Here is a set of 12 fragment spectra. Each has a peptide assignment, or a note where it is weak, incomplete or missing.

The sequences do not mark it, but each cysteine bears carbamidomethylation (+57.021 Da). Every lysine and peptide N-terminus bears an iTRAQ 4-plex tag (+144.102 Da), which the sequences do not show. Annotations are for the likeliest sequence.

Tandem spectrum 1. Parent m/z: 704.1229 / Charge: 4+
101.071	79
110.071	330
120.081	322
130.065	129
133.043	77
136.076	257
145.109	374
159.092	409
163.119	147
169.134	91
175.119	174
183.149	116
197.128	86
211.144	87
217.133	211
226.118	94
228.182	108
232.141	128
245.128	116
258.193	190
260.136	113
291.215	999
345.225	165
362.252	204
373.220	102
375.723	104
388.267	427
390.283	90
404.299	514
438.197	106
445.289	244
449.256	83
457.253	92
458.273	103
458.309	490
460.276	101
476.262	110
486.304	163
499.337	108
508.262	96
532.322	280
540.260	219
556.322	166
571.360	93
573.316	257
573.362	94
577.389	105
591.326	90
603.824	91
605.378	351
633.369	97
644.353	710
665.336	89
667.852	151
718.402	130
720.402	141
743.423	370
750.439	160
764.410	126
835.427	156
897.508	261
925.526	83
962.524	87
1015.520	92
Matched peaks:
- 291.215: y1 +K
- 388.267: y2 +P
- 445.289: y3 +G
- 532.322: y4 +S
- 718.402: y5 +W
- 962.524: y7 +PF
- 499.337: b3 +QLL
- 750.439: b5 +HN
- 375.723: b5++
- 897.508: b6 +F
- 449.256: b6++
- 603.824: b9++ +PPD
- 667.852: b10++ +Q
- 226.118: internal GAP
- 438.197: internal PPDQ
- 101.071: immonium Q
- 110.071: immonium H
- 120.081: immonium F
- 159.092: immonium W
- 145.109: cleaved tag
Possible peptides:
1) QLLHNFPPDQLTSSGAPFWSGPK picked at isotope +1, 99%

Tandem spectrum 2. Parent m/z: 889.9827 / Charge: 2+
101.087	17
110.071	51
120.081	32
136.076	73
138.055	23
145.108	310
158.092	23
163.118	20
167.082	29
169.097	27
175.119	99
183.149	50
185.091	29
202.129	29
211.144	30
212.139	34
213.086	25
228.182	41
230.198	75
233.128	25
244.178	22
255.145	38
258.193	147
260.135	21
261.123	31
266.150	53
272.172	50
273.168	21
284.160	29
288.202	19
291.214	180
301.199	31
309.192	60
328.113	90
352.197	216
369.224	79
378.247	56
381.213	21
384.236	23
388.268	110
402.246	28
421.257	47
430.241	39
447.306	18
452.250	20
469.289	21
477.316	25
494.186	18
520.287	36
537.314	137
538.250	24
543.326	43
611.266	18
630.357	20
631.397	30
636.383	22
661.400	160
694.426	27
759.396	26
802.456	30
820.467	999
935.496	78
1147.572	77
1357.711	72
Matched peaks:
- 175.119: y1 +R
- 272.172: y2 +P
- 369.224: y3 +P
- 537.314: y5 +PA
- 636.383: y6 +V
- 820.467: y8 +PS
- 935.496: y9 +D
- 1147.572: y11 +PD
- 1357.711: y13 +PL
- 258.193: b1 +I
- 421.257: b2 +Y
- 631.397: b4 +PL
- 158.092: y1-NH3
- 255.145: y2-NH3
- 352.197: y3-NH3
- 520.287: y5-NH3
- 802.456: y8-H2O
- 230.198: a1
- 167.082: internal PS-H2O
- 169.097: internal PA
- 183.149: internal PL-CO
- 185.091: internal PS
- 211.144: internal PL
- 213.086: internal PD
- 233.128: internal YP-CO
- 261.123: internal YP
- 266.150: internal PAP
- 284.160: internal PSV
- 328.113: internal PDD
- 381.213: internal PSVP
- 452.250: internal PSVPA
- 538.250: internal PLPDD
- 611.266: internal PDDPSV
- 136.076: immonium Y
- 145.108: cleaved tag
Possible peptides:
1) IYPLPDDPSVPAPPR picked at isotope +1, 99%

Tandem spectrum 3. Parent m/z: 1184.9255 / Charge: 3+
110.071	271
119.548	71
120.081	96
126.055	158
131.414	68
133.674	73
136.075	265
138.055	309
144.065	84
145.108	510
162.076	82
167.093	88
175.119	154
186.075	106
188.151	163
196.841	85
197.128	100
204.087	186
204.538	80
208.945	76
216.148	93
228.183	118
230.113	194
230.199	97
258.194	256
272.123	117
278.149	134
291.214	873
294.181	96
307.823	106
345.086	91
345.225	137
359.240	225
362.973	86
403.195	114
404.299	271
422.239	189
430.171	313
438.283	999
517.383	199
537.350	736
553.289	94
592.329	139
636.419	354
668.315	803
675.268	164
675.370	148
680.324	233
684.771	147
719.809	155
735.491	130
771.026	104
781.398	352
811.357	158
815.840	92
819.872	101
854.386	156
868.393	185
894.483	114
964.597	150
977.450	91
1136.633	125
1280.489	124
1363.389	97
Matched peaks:
- 291.214: y1 +K
- 438.283: y2 +F
- 537.350: y3 +V
- 636.419: y4 +V
- 735.491: y5 +V
- 964.597: y7 +TQ
- 1136.633: y9 +GD
- 258.194: b1 +L
- 359.240: b2 +T
- 819.872: b13++
- 811.357: b13-NH3++
- 854.386: b14-H2O++
- 230.199: a1
- 272.123: internal VGD
- 294.181: internal PPV
- 422.239: internal PPVQ
- 680.324: internal PPVQEE
- 110.071: immonium H
- 120.081: immonium F
- 136.075: immonium Y
- 145.108: cleaved tag
Possible peptides:
1) LTPPVQEEMGHCDSVYLSEVGDTQVVVFK picked at isotope +1, 90%

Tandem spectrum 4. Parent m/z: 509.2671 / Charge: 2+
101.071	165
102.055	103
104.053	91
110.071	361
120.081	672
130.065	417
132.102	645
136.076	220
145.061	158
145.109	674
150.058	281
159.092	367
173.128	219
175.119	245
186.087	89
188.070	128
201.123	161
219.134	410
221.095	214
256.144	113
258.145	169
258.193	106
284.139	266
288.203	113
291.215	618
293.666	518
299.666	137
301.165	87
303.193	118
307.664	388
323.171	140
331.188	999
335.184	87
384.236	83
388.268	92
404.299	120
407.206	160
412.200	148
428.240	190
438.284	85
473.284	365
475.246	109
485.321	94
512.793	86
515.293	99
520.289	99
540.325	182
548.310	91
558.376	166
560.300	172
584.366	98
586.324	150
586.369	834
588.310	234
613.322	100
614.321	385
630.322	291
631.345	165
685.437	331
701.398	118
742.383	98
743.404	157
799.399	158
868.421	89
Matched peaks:
- 132.102: y1 +L
- 219.134: y2 +S
- 331.188: b1 +W
- 428.240: b2 +P
- 614.321: b3 +W
- 742.383: b4 +Q
- 799.399: b5 +G
- 201.123: y2-H2O
- 258.145: y3-H2O
- 868.421: b6-H2O
- 303.193: a1
- 586.324: a3
- 412.200: internal PWQ
- 101.071: immonium Q
- 159.092: immonium W
- 145.109: cleaved tag
Possible peptides:
1) WPWQGSL, 99%

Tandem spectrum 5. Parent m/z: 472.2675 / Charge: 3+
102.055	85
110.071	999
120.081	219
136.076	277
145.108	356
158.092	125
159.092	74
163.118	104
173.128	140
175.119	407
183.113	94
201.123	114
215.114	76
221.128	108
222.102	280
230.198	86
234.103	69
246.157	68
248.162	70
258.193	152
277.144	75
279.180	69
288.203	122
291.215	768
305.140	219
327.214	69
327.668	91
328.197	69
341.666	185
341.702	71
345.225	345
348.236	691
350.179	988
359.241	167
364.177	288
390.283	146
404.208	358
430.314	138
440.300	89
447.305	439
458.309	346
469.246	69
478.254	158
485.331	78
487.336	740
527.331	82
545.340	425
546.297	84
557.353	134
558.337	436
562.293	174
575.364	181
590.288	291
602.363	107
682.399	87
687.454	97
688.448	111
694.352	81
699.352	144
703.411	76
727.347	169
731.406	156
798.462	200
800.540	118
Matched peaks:
- 291.215: y1 +K
- 348.236: y2 +G
- 447.305: y3 +V
- 575.364: y4 +Q
- 688.448: y5 +I
- 305.140: b1 +C
- 404.208: b2 +V
- 590.288: b3 +W
- 727.347: b4 +H
- 364.177: b4++
- 557.353: y4-H2O
- 558.337: y4-NH3
- 277.144: a1
- 562.293: a3
- 699.352: a4
- 110.071: immonium H
- 159.092: immonium W
- 145.108: cleaved tag
Possible peptides:
1) CVWHIQVGK, 99%

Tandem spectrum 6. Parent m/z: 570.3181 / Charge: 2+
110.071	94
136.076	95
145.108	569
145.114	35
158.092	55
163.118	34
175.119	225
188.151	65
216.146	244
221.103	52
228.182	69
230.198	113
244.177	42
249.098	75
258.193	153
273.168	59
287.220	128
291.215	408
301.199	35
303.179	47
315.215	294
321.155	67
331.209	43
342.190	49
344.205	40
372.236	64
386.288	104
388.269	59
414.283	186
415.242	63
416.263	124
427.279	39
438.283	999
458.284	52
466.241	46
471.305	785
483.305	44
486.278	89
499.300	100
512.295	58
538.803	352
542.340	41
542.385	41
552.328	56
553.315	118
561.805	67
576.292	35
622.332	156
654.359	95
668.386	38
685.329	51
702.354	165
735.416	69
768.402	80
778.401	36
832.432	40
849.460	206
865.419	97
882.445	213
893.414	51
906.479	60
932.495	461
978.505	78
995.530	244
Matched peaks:
- 291.215: y1 +K
- 438.283: y2 +F
- 553.315: y3 +D
- 654.359: y4 +T
- 768.402: y5 +N
- 882.445: y6 +N
- 258.193: b1 +I
- 372.236: b2 +N
- 486.278: b3 +N
- 702.354: b5 +TD
- 865.419: y6-NH3
- 685.329: b5-NH3
- 230.198: a1
- 458.284: a3
- 561.805: p-NH3++
- 145.108: cleaved tag
Possible peptides:
1) INNTDFK, 99%

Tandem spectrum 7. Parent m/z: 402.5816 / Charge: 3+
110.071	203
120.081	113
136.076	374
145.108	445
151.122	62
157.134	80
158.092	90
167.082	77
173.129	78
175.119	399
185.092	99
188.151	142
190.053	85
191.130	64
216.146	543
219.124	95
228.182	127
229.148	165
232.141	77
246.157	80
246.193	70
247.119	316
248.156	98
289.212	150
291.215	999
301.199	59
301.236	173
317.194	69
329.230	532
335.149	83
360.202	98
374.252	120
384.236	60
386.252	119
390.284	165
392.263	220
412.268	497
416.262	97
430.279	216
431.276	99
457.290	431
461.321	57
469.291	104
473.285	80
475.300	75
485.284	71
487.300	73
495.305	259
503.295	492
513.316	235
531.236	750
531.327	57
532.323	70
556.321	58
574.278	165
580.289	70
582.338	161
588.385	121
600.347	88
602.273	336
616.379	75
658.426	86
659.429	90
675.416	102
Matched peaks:
- 291.215: y1 +K
- 392.263: y2 +T
- 216.146: b1 +A
- 329.230: b2 +I
- 430.279: b3 +T
- 513.316: b4 +T[-18.0106]
- 600.347: b5 +S
- 374.252: y2-H2O
- 475.300: y3-H2O
- 588.385: y4-H2O
- 675.416: y5-H2O
- 412.268: b3-H2O
- 495.305: b4-H2O
- 582.338: b5-H2O
- 188.151: a1
- 301.236: a2
- 145.108: cleaved tag
Possible peptides:
1) AITT[-18.0106]SLTTK, 35%
2) AITTS[-18.0106]LTTK, 20%
3) AITTSLT[-18.0106]TK, 20%
4) AIT[-18.0106]TSLTTK, 10%
Too few site-determining ions to place the modification firmly.

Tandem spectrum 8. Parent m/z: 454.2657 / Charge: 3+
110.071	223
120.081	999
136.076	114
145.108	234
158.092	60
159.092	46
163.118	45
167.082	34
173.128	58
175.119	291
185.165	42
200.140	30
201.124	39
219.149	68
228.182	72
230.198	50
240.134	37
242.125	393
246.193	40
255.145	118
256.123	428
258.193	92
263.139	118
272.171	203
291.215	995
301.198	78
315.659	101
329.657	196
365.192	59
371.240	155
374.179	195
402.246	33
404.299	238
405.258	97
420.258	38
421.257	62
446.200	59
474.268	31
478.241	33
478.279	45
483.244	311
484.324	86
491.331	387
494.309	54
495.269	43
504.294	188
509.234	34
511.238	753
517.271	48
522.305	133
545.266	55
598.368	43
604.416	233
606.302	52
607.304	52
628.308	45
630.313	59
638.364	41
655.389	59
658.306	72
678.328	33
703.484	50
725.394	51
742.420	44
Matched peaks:
- 291.215: y1 +K
- 404.299: y2 +I
- 491.331: y3 +S
- 604.416: y4 +I
- 703.484: y5 +V
- 494.309: y7++ +HF
- 374.179: b3 +N[+0.9840]GG
- 511.238: b4 +H
- 256.123: b4++
- 658.306: b5 +F
- 329.657: b5++
- 483.244: a4
- 630.313: a5
- 173.128: internal IS-CO
- 201.124: internal IS
- 110.071: immonium H
- 120.081: immonium F
- 145.108: cleaved tag
Possible peptides:
1) N[+0.9840]GGHFVISIK, 95%

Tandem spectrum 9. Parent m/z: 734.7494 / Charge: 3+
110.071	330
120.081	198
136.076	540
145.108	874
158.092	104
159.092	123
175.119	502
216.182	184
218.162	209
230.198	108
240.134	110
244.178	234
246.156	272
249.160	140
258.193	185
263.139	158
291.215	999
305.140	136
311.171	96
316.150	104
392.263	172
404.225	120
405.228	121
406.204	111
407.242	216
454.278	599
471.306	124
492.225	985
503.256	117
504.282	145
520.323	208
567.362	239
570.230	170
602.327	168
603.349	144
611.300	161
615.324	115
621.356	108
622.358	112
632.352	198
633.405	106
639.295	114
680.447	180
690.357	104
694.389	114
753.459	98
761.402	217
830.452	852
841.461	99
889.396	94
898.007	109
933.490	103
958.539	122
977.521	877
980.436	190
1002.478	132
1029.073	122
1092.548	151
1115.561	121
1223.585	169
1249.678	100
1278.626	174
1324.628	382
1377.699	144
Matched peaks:
- 291.215: y1 +K
- 454.278: y2 +Y
- 567.362: y3 +L
- 680.447: y4 +I
- 958.539: y6 +YD
- 1249.678: y9 +PGH
- 841.461: y12++ +LYR
- 898.007: y13++ +L
- 244.178: b1 +V
- 407.242: b2 +Y
- 520.323: b3 +L
- 633.405: b4 +L
- 622.358: b9++
- 761.402: b11++ +YD
- 694.389: y10-H2O++
- 216.182: a1
- 570.230: internal PGHYD
- 110.071: immonium H
- 136.076: immonium Y
- 145.108: cleaved tag
Possible peptides:
1) VYLLYRPGHYDILYK picked at isotope +1, 99%

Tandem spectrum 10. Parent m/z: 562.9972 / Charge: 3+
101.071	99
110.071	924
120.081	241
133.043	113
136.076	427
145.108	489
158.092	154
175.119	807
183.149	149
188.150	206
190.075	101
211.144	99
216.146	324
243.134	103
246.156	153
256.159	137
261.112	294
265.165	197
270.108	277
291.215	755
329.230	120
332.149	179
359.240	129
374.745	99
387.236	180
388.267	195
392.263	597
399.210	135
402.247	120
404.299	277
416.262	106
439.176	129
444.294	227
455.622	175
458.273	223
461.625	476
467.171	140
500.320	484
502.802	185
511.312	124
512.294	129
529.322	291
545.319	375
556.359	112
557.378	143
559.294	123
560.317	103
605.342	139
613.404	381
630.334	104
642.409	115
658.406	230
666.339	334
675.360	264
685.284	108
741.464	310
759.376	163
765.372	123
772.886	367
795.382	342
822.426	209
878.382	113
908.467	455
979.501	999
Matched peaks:
- 291.215: y1 +K
- 404.299: y2 +L
- 246.156: b1 +T
- 559.294: b4 +GQQ
- 630.334: b5 +A
- 759.376: b6 +E
- 101.071: immonium Q
- 145.108: cleaved tag
Possible peptides:
1) TGQQAEPLVVDLK picked at isotope +1, 70%
2) IAEQQAVKERAR, 10%
Different peptides fit this precursor.

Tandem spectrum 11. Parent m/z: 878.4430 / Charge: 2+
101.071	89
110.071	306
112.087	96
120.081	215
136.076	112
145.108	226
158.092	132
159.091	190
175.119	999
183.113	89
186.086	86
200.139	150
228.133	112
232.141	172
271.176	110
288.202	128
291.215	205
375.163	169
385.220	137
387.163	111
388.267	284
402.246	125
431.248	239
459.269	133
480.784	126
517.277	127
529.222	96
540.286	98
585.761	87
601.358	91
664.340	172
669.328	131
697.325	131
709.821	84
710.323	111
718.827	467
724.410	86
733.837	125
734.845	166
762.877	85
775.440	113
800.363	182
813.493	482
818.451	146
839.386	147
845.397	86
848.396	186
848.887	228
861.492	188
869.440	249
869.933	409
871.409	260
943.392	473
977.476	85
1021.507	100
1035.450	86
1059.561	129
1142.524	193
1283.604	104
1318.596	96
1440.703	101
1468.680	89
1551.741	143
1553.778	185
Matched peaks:
- 175.119: y1 +R
- 288.202: y2 +L
- 402.246: y3 +N
- 813.493: y7
- 1059.561: y9 +MD
- 762.877: y13++
- 232.141: b1 +S
- 459.269: b3 +LN
- 697.325: b5 +SE[+21.9819]
- 943.392: b7 +MD
- 1283.604: b10 +NIL
- 1468.680: b12 +AN
- 158.092: y1-NH3
- 271.176: y2-NH3
- 385.220: y3-NH3
- 669.328: a5
- 869.440: p-H2O++
- 869.933: p-NH3++
- 112.087: immonium R-NH3
- 145.108: cleaved tag
Possible peptides:
1) SLNSEMDNILANLR, carrying a sodium ion in place of a proton (+21.982 Da) at an undetermined site, 90%

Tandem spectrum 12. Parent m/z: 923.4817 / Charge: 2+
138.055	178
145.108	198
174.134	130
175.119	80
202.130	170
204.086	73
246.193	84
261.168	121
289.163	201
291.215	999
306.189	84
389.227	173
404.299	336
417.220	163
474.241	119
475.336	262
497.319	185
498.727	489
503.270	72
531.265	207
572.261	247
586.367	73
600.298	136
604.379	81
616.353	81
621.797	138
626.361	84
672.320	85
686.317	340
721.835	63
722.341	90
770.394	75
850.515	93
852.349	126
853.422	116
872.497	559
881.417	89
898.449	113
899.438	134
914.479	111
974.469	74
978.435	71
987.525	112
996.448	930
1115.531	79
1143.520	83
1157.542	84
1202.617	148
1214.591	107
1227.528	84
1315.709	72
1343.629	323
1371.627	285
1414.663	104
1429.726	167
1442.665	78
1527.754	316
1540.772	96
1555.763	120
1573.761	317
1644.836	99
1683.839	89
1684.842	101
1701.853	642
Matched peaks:
- 291.215: y1 +K
- 404.299: y2 +L
- 475.336: y3 +A
- 604.379: y4 +E
- 850.515: y6 +FV
- 987.525: y7 +D[+21.9819]
- 1202.617: y9 +SQ
- 1315.709: y10 +L
- 1644.836: y14
- 202.130: b1 +G
- 289.163: b2 +S
- 417.220: b3 +Q
- 474.241: b4 +G
- 531.265: b5 +G
- 996.448: b9
- 1143.520: b10 +F
- 1371.627: b12 +VE
- 1442.665: b13 +A
- 1555.763: b14 +L
- 586.367: y4-H2O
- 1540.772: y13-NH3
- 770.394: y13-H2O++
- 978.435: b9-H2O
- 174.134: a1
- 261.168: a2
- 389.227: a3
- 503.270: a5
- 1343.629: a12
- 1414.663: a13
- 1527.754: a14
- 914.479: p-H2O++
- 145.108: cleaved tag
Possible peptides:
1) GSQGGLSQDFVEALK with a sodium ion in place of a proton (+21.982 Da) (unlocalised), 90%

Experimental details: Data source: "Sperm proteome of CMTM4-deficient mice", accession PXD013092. The sample is from Mus musculus. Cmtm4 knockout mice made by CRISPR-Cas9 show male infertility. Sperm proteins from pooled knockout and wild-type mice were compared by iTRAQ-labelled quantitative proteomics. Experimental condition: material: sperm; itraq mix: Cmtm4 knockout and wild type. Proteins were proteolysed with trypsin. Instrument | Q Exactive.